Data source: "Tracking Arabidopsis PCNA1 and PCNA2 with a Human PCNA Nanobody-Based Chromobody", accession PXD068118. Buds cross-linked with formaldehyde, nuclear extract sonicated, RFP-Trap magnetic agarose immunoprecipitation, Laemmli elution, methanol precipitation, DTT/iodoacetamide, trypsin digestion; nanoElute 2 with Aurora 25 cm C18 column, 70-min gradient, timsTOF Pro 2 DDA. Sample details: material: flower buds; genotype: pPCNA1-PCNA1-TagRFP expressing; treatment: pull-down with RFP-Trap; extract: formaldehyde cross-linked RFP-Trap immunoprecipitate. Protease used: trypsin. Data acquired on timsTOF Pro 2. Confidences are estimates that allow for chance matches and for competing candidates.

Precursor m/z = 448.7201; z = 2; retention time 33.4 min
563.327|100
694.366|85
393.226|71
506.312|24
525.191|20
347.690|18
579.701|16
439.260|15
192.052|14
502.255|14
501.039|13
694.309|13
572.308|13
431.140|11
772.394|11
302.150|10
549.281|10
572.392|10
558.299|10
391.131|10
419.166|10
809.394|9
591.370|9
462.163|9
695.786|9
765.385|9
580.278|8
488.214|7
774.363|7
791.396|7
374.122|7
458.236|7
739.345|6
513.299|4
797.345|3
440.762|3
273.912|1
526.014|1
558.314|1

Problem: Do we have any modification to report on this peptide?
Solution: No, there is none to report.

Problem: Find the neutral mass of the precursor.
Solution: With 1.00728 as the proton mass, (m/z − 1.00728) × 2 = 895.426 Da.

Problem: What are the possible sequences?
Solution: SDMGIAFR
Probability: 0.99

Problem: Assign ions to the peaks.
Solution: 347.690 y6++; 391.131 b4+; 393.226 y3+; 506.312 y4+; 563.327 y5+; 694.366 y6+; 791.396 y7-H2O+; 809.394 y7+

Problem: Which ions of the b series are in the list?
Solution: b4.

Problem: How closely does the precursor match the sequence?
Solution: Theoretical m/z = 448.7184, thus error = +3.9 ppm.

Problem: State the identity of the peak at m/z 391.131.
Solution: m/z 391.131 corresponds to b4+, i.e. the first 4 residues (SDMG), charge 1+.